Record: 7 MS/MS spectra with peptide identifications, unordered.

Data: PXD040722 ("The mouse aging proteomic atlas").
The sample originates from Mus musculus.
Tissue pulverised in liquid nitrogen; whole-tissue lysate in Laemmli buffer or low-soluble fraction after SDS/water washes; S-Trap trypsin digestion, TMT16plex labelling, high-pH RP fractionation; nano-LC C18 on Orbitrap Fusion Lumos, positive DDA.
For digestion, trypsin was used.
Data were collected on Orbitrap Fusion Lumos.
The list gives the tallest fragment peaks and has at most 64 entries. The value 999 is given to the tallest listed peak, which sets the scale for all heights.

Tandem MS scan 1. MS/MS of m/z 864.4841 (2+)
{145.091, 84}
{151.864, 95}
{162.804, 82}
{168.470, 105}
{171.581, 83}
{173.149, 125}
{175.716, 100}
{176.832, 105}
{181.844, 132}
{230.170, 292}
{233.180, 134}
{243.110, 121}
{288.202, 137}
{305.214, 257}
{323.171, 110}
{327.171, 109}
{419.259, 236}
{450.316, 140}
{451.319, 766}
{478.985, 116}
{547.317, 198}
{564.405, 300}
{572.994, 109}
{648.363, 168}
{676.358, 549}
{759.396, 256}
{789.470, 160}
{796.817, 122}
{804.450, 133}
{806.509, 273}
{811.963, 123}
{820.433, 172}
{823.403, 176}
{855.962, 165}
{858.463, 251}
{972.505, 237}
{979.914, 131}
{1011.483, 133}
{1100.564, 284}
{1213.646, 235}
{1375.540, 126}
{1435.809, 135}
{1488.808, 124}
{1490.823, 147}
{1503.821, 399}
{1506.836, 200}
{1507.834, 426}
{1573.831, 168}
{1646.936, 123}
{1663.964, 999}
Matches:
1. (tmtpro)-NQEM(ox)VNQIK(tmtpro) | 99%
Mods: a TMTpro tag on the N-terminus, oxidation on M4 and a TMTpro tag on K9 | Calculated mass: 1726.9533 Da | Error: +0.2 ppm | Source protein: Nebulin (Neb, A0A571BF58) | Residues whose order the peaks leave open: N6-Q7
Peak labels:
{145.091, 84} [?]
{151.864, 95} [?]
{162.804, 82} [?]
{168.470, 105} [?]
{171.581, 83} [?]
{173.149, 125} [?]
{175.716, 100} [?]
{176.832, 105} [?]
{181.844, 132} [?]
{230.170, 292} [?]
{233.180, 134} [?]
{243.110, 121} [?]
{288.202, 137} [?]
{305.214, 257} [cleaved tag]
{323.171, 110} [?]
{327.171, 109} [?]
{419.259, 236} [b1]
{450.316, 140} [?]
{451.319, 766} [y1]
{478.985, 116} [?]
{547.317, 198} [b2]
{564.405, 300} [y2]
{572.994, 109} [?]
{648.363, 168} [a3]
{676.358, 549} [b3]
{759.396, 256} [b4-CH4SO]
{789.470, 160} [y4-NH3]
{796.817, 122} [?]
{804.450, 133} [?]
{806.509, 273} [y4]
{811.963, 123} [?]
{820.433, 172} [?]
{823.403, 176} [b4]
{855.962, 165} [p-NH3++]
{858.463, 251} [b5-CH4SO]
{972.505, 237} [b6-CH4SO]
{979.914, 131} [?]
{1011.483, 133} [?]
{1100.564, 284} [b7-CH4SO]
{1213.646, 235} [b8-CH4SO]
{1375.540, 126} [?]
{1435.809, 135} [?]
{1488.808, 124} [?]
{1490.823, 147} [?]
{1503.821, 399} [?]
{1506.836, 200} [?]
{1507.834, 426} [?]
{1573.831, 168} [?]
{1646.936, 123} [?]
{1663.964, 999} [?]

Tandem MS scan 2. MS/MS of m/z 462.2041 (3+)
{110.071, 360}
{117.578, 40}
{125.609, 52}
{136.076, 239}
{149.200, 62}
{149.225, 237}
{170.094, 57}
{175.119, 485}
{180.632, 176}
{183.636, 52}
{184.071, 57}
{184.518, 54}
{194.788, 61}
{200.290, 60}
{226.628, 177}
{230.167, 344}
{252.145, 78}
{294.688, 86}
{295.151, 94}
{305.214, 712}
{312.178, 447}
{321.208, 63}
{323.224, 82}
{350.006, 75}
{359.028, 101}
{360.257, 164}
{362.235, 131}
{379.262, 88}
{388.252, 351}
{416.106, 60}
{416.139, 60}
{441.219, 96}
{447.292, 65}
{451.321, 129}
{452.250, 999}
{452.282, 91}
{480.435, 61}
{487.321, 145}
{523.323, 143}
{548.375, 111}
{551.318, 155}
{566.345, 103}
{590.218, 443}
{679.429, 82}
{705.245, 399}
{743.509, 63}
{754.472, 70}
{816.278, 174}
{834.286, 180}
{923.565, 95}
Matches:
1. [+304.2071]-M[+15.9949]VEDC[+45.9877]EHR | 90%
Source protein: Golgi apparatus protein 1 (Glg1, Q61543)
Peak labels:
{110.071, 360} [imm(H)]
{117.578, 40} [?]
{125.609, 52} [?]
{136.076, 239} [?]
{149.200, 62} [?]
{149.225, 237} [?]
{170.094, 57} [?]
{175.119, 485} [y1]
{180.632, 176} [?]
{183.636, 52} [?]
{184.071, 57} [?]
{184.518, 54} [?]
{194.788, 61} [?]
{200.290, 60} [?]
{226.628, 177} [?]
{230.167, 344} [?]
{252.145, 78} [?]
{294.688, 86} [?]
{295.151, 94} [y2-NH3]
{305.214, 712} [cleaved tag]
{312.178, 447} [y2]
{321.208, 63} [?]
{323.224, 82} [?]
{350.006, 75} [?]
{359.028, 101} [?]
{360.257, 164} [?]
{362.235, 131} [?]
{379.262, 88} [?]
{388.252, 351} [?]
{416.106, 60} [C[+45.9877]EH internal]
{416.139, 60} [?]
{441.219, 96} [y3]
{447.292, 65} [?]
{451.321, 129} [?]
{452.250, 999} [b1]
{452.282, 91} [?]
{480.435, 61} [?]
{487.321, 145} [b2-CH4SO]
{523.323, 143} [a2]
{548.375, 111} [?]
{551.318, 155} [b2]
{566.345, 103} [?]
{590.218, 443} [y4]
{679.429, 82} [?]
{705.245, 399} [y5]
{743.509, 63} [?]
{754.472, 70} [?]
{816.278, 174} [y6-H2O]
{834.286, 180} [y6]
{923.565, 95} [?]

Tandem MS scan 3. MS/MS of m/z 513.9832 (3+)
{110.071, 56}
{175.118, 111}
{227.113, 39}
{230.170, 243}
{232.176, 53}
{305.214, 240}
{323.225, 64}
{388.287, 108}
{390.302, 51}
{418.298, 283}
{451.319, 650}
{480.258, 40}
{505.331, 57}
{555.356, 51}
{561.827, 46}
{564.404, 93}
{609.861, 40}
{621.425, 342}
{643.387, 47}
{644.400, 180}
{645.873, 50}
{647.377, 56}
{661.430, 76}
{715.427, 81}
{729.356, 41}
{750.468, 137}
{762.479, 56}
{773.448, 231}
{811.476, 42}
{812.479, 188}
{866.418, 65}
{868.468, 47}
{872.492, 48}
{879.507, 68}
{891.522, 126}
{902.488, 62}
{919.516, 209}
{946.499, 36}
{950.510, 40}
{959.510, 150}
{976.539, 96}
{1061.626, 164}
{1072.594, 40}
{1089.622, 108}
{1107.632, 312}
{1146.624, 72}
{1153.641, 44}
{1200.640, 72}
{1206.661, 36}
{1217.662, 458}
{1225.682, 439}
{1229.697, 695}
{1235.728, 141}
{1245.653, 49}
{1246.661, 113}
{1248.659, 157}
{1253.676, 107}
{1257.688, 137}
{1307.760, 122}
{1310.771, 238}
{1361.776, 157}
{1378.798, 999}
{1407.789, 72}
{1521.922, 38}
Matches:
1. (tmtpro)-ISREEGLK(tmtpro) | 99%
Mods: a TMTpro tag on the N-terminus and a TMTpro tag on K8 | Calculated mass: 1538.9277 Da | Error: +0.0 ppm | Source protein: Mitochondrial coenzyme A transporter SLC25A42 (Slc25a42, Q8R0Y8) | Residues whose order the peaks leave open: none
Peak labels:
{110.071, 56} [?]
{175.118, 111} [?]
{227.113, 39} [?]
{230.170, 243} [?]
{232.176, 53} [?]
{305.214, 240} [cleaved tag]
{323.225, 64} [?]
{388.287, 108} [?]
{390.302, 51} [a1]
{418.298, 283} [b1]
{451.319, 650} [y1]
{480.258, 40} [b6-NH3++]
{505.331, 57} [b2]
{555.356, 51} [?]
{561.827, 46} [y7++]
{564.404, 93} [y2]
{609.861, 40} [?]
{621.425, 342} [y3]
{643.387, 47} [?]
{644.400, 180} [b3-NH3]
{645.873, 50} [?]
{647.377, 56} [?]
{661.430, 76} [b3]
{715.427, 81} [?]
{729.356, 41} [?]
{750.468, 137} [y4]
{762.479, 56} [?]
{773.448, 231} [b4-NH3]
{811.476, 42} [?]
{812.479, 188} [?]
{866.418, 65} [?]
{868.468, 47} [?]
{872.492, 48} [?]
{879.507, 68} [y5]
{891.522, 126} [a5]
{902.488, 62} [b5-NH3]
{919.516, 209} [b5]
{946.499, 36} [?]
{950.510, 40} [?]
{959.510, 150} [b6-NH3]
{976.539, 96} [b6]
{1061.626, 164} [a7]
{1072.594, 40} [b7-NH3]
{1089.622, 108} [b7]
{1107.632, 312} [?]
{1146.624, 72} [?]
{1153.641, 44} [?]
{1200.640, 72} [?]
{1206.661, 36} [?]
{1217.662, 458} [?]
{1225.682, 439} [?]
{1229.697, 695} [?]
{1235.728, 141} [?]
{1245.653, 49} [?]
{1246.661, 113} [?]
{1248.659, 157} [?]
{1253.676, 107} [?]
{1257.688, 137} [?]
{1307.760, 122} [?]
{1310.771, 238} [?]
{1361.776, 157} [?]
{1378.798, 999} [?]
{1407.789, 72} [?]
{1521.922, 38} [?]

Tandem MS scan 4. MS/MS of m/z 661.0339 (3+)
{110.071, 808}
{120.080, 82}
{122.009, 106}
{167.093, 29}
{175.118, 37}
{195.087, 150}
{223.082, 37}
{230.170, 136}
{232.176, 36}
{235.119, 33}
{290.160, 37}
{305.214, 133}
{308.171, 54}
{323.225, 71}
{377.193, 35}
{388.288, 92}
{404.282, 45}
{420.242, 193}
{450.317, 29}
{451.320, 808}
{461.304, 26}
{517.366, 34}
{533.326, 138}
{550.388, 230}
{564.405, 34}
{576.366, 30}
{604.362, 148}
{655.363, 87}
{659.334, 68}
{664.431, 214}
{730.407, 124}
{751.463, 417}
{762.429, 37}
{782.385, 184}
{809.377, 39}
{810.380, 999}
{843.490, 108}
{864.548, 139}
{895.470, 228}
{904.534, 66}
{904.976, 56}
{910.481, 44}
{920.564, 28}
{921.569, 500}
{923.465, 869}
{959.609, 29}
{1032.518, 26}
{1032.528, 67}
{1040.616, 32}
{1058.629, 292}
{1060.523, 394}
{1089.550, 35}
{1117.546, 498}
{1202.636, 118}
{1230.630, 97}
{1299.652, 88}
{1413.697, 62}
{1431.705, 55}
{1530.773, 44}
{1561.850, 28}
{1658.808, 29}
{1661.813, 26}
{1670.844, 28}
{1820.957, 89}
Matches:
1. [+304.2071]-DLAGC[+45.9877]IHGLSNVK[+304.2071] | 90%
Source protein: Isocitrate dehydrogenase [NADP], mitochondrial (Idh2, P54071)
Peak labels:
{110.071, 808} [imm(H)]
{120.080, 82} [?]
{122.009, 106} [?]
{167.093, 29} [HG-CO internal]
{175.118, 37} [?]
{195.087, 150} [HG internal]
{223.082, 37} [?]
{230.170, 136} [?]
{232.176, 36} [?]
{235.119, 33} [?]
{290.160, 37} [?]
{305.214, 133} [cleaved tag]
{308.171, 54} [IHG internal]
{323.225, 71} [?]
{377.193, 35} [?]
{388.288, 92} [?]
{404.282, 45} [?]
{420.242, 193} [b1]
{450.317, 29} [?]
{451.320, 808} [y1]
{461.304, 26} [?]
{517.366, 34} [?]
{533.326, 138} [b2]
{550.388, 230} [y2]
{564.405, 34} [?]
{576.366, 30} [a3]
{604.362, 148} [b3]
{655.363, 87} [p-NH3+++]
{659.334, 68} [b10++]
{664.431, 214} [y3]
{730.407, 124} [?]
{751.463, 417} [y4]
{762.429, 37} [?]
{782.385, 184} [a5]
{809.377, 39} [?]
{810.380, 999} [b5]
{843.490, 108} [?]
{864.548, 139} [y5]
{895.470, 228} [a6]
{904.534, 66} [y6-NH3]
{904.976, 56} [?]
{910.481, 44} [?]
{920.564, 28} [?]
{921.569, 500} [y6]
{923.465, 869} [b6]
{959.609, 29} [?]
{1032.518, 26} [?]
{1032.528, 67} [a7]
{1040.616, 32} [y7-H2O]
{1058.629, 292} [y7]
{1060.523, 394} [b7]
{1089.550, 35} [a8]
{1117.546, 498} [b8]
{1202.636, 118} [a9]
{1230.630, 97} [b9]
{1299.652, 88} [b10-H2O]
{1413.697, 62} [b11-H2O]
{1431.705, 55} [b11]
{1530.773, 44} [b12]
{1561.850, 28} [y12]
{1658.808, 29} [?]
{1661.813, 26} [?]
{1670.844, 28} [?]
{1820.957, 89} [?]

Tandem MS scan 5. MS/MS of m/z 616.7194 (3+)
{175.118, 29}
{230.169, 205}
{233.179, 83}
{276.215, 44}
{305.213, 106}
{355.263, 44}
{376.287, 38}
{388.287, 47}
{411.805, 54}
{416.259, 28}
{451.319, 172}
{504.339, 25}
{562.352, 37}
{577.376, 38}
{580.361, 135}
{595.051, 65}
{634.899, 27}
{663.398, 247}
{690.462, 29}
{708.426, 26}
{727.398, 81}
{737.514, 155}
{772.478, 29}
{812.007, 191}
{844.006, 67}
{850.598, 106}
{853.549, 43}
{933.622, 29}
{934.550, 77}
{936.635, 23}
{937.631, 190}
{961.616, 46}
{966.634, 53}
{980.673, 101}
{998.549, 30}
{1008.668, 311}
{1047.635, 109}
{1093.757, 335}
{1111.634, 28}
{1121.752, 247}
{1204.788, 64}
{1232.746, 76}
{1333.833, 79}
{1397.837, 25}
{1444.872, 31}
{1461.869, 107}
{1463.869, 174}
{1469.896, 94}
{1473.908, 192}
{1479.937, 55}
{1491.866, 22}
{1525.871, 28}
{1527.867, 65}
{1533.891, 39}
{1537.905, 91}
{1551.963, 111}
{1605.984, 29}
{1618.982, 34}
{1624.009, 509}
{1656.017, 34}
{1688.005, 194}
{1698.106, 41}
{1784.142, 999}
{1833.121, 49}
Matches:
1. (tmtpro)-K(tmtpro)LSAIM(ox)EK(tmtpro) | 99%
Mods: a TMTpro tag on the N-terminus, a TMTpro tag on K1, oxidation on M6 and a TMTpro tag on K8 | Calculated mass: 1847.1372 Da | Error: -0.4 ppm | Source protein: Adenylate kinase isoenzyme 1 (Ak1, Q9R0Y5) | Residues whose order the peaks leave open: none
Peak labels:
{175.118, 29} [?]
{230.169, 205} [?]
{233.179, 83} [?]
{276.215, 44} [?]
{305.213, 106} [cleaved tag]
{355.263, 44} [?]
{376.287, 38} [?]
{388.287, 47} [?]
{411.805, 54} [?]
{416.259, 28} [?]
{451.319, 172} [y1]
{504.339, 25} [?]
{562.352, 37} [y2-H2O]
{577.376, 38} [?]
{580.361, 135} [y2]
{595.051, 65} [?]
{634.899, 27} [b6++]
{663.398, 247} [y3-CH4SO]
{690.462, 29} [?]
{708.426, 26} [?]
{727.398, 81} [y3]
{737.514, 155} [b1]
{772.478, 29} [?]
{812.007, 191} [?]
{844.006, 67} [?]
{850.598, 106} [b2]
{853.549, 43} [?]
{933.622, 29} [?]
{934.550, 77} [y6-CH4SO]
{936.635, 23} [?]
{937.631, 190} [b3]
{961.616, 46} [?]
{966.634, 53} [?]
{980.673, 101} [a4]
{998.549, 30} [y6]
{1008.668, 311} [b4]
{1047.635, 109} [y7-CH4SO]
{1093.757, 335} [a5]
{1111.634, 28} [y7]
{1121.752, 247} [b5]
{1204.788, 64} [b6-CH4SO]
{1232.746, 76} [?]
{1333.833, 79} [b7-CH4SO]
{1397.837, 25} [b7]
{1444.872, 31} [?]
{1461.869, 107} [?]
{1463.869, 174} [?]
{1469.896, 94} [?]
{1473.908, 192} [?]
{1479.937, 55} [?]
{1491.866, 22} [?]
{1525.871, 28} [?]
{1527.867, 65} [?]
{1533.891, 39} [?]
{1537.905, 91} [?]
{1551.963, 111} [?]
{1605.984, 29} [?]
{1618.982, 34} [?]
{1624.009, 509} [?]
{1656.017, 34} [?]
{1688.005, 194} [?]
{1698.106, 41} [?]
{1784.142, 999} [?]
{1833.121, 49} [?]

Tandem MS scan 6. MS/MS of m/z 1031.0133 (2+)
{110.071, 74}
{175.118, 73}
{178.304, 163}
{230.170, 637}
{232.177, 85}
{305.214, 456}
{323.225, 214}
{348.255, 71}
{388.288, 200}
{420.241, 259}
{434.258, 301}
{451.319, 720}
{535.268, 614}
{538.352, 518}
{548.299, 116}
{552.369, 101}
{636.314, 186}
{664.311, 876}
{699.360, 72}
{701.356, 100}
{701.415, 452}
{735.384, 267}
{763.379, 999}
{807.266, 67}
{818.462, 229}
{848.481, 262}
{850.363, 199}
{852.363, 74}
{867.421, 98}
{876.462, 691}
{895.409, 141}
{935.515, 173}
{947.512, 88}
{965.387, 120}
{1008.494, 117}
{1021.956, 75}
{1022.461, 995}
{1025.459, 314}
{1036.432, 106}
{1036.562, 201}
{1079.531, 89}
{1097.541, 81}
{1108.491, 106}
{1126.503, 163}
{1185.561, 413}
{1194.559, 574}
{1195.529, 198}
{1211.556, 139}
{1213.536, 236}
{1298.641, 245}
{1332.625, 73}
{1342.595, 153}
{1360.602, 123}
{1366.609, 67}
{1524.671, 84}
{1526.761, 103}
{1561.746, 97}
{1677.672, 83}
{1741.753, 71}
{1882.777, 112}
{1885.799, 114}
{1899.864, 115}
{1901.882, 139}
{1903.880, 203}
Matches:
1. [+304.2071]-DDEVIC[+45.9877]TSFYSK[+304.2071] | 90%
Source protein: Laminin subunit alpha-2 (Lama2, Q60675)
Peak labels:
{110.071, 74} [?]
{175.118, 73} [?]
{178.304, 163} [?]
{230.170, 637} [?]
{232.177, 85} [?]
{305.214, 456} [cleaved tag]
{323.225, 214} [?]
{348.255, 71} [?]
{388.288, 200} [?]
{420.241, 259} [b1]
{434.258, 301} [?]
{451.319, 720} [y1]
{535.268, 614} [b2]
{538.352, 518} [y2]
{548.299, 116} [?]
{552.369, 101} [?]
{636.314, 186} [a3]
{664.311, 876} [b3]
{699.360, 72} [y9++]
{701.356, 100} [?]
{701.415, 452} [y3]
{735.384, 267} [a4]
{763.379, 999} [b4]
{807.266, 67} [?]
{818.462, 229} [?]
{848.481, 262} [y4]
{850.363, 199} [?]
{852.363, 74} [?]
{867.421, 98} [?]
{876.462, 691} [b5]
{895.409, 141} [?]
{935.515, 173} [y5]
{947.512, 88} [?]
{965.387, 120} [?]
{1008.494, 117} [?]
{1021.956, 75} [?]
{1022.461, 995} [?]
{1025.459, 314} [b6]
{1036.432, 106} [?]
{1036.562, 201} [y6]
{1079.531, 89} [?]
{1097.541, 81} [?]
{1108.491, 106} [b7-H2O]
{1126.503, 163} [b7]
{1185.561, 413} [y7]
{1194.559, 574} [?]
{1195.529, 198} [b8-H2O]
{1211.556, 139} [?]
{1213.536, 236} [b8]
{1298.641, 245} [y8]
{1332.625, 73} [?]
{1342.595, 153} [b9-H2O]
{1360.602, 123} [b9]
{1366.609, 67} [?]
{1524.671, 84} [?]
{1526.761, 103} [y10]
{1561.746, 97} [?]
{1677.672, 83} [?]
{1741.753, 71} [?]
{1882.777, 112} [?]
{1885.799, 114} [?]
{1899.864, 115} [?]
{1901.882, 139} [?]
{1903.880, 203} [?]

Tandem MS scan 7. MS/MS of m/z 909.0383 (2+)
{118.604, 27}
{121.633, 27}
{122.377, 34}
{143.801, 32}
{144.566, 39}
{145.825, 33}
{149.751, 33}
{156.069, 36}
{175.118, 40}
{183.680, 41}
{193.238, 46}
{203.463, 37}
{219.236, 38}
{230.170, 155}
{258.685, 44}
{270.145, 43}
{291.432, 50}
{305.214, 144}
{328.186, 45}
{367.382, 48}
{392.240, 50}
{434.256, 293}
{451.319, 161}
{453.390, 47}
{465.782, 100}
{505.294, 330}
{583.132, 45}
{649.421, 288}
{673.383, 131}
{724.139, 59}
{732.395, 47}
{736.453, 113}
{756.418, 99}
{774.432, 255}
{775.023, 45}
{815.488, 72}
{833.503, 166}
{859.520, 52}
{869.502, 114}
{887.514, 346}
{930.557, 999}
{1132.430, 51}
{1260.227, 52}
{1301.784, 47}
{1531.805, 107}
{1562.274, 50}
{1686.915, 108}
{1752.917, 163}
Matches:
1. (tmtpro)-EAPATLPPSPTK(tmtpro) | 99%
Mods: a TMTpro tag on the N-terminus and a TMTpro tag on K12 | Calculated mass: 1816.0591 Da | Error: +1.6 ppm | Source protein: Nascent polypeptide-associated complex subunit alpha, muscle-specific form (Naca, P70670) | Residues whose order the peaks leave open: P3-A4, P10-T11
Peak labels:
{118.604, 27} [?]
{121.633, 27} [?]
{122.377, 34} [?]
{143.801, 32} [?]
{144.566, 39} [?]
{145.825, 33} [?]
{149.751, 33} [?]
{156.069, 36} [?]
{175.118, 40} [?]
{183.680, 41} [?]
{193.238, 46} [?]
{203.463, 37} [?]
{219.236, 38} [?]
{230.170, 155} [?]
{258.685, 44} [?]
{270.145, 43} [PAT internal]
{291.432, 50} [?]
{305.214, 144} [cleaved tag]
{328.186, 45} [?]
{367.382, 48} [?]
{392.240, 50} [?]
{434.256, 293} [b1]
{451.319, 161} [y1]
{453.390, 47} [?]
{465.782, 100} [y6++]
{505.294, 330} [b2]
{583.132, 45} [?]
{649.421, 288} [y3]
{673.383, 131} [b4]
{724.139, 59} [?]
{732.395, 47} [?]
{736.453, 113} [y4]
{756.418, 99} [b5-H2O]
{774.432, 255} [b5]
{775.023, 45} [?]
{815.488, 72} [y5-H2O]
{833.503, 166} [y5]
{859.520, 52} [a6]
{869.502, 114} [b6-H2O]
{887.514, 346} [b6]
{930.557, 999} [y6]
{1132.430, 51} [?]
{1260.227, 52} [?]
{1301.784, 47} [?]
{1531.805, 107} [?]
{1562.274, 50} [?]
{1686.915, 108} [?]
{1752.917, 163} [?]